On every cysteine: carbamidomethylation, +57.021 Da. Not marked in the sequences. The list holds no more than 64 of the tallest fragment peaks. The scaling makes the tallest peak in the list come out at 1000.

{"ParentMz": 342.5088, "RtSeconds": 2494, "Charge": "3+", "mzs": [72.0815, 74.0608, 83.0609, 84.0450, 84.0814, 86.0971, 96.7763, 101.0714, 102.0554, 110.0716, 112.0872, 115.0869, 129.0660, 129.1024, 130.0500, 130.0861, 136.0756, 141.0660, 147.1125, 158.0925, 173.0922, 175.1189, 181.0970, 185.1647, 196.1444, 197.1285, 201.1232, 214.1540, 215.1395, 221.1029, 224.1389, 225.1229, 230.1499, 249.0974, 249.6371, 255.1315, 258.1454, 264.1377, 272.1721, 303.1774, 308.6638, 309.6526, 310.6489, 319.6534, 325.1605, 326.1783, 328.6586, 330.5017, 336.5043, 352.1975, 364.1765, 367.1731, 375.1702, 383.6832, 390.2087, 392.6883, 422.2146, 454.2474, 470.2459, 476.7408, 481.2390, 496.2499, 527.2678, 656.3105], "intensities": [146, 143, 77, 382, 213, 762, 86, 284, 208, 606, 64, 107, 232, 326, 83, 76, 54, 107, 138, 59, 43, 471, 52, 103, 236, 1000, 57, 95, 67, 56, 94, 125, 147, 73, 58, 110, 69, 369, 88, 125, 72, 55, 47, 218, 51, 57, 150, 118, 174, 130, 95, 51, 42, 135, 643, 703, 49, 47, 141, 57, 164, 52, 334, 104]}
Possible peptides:
  QLGAEHSQR, very high, 99%
Modified residues: none | Formula: C41H68N16O15 | Calculated monoisotopic mass: 1024.5050 Da | Precursor mass error: -0.4 ppm | Matched intensity: 61% | Backbone bonds with an ion: 7 of 8 | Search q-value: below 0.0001 | Observed mass: 1024.505 Da | Order not fixed by the main ion series: Q1-L2
Fragment matches: E-H2O immonium (84.0450) | L/I immonium (86.0971) | a1+ (101.0714) | E immonium (102.0554) | H immonium (110.0716) | R-NH3 immonium (112.0872) | int GA (129.0660) | y1-NH3+ (158.0925) | y1+ (175.1189) | a2+ (214.1540) | b2-H2O+ (224.1389) | b2-NH3+ (225.1229) | y4-H2O++ (255.1315) | y4++ (264.1377) | y2+ (303.1774) | b6-H2O++ (309.6526) | y5-H2O++ (319.6534) | y5++ (328.6586) | p-H2O+++ (336.5043) | b4-H2O+ (352.1975) | y6++ (364.1765) | y7-H2O++ (383.6832) | y3+ (390.2087) | y7++ (392.6883) | b5-H2O+ (481.2390) | y4+ (527.2678) | y5+ (656.3105)

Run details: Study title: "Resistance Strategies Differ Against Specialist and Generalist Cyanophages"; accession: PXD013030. The sample: organism: Synechococcus; treatment: cyanophage infection. Enzymatic digestion was performed using trypsin. Instrument: Q Exactive, HCD.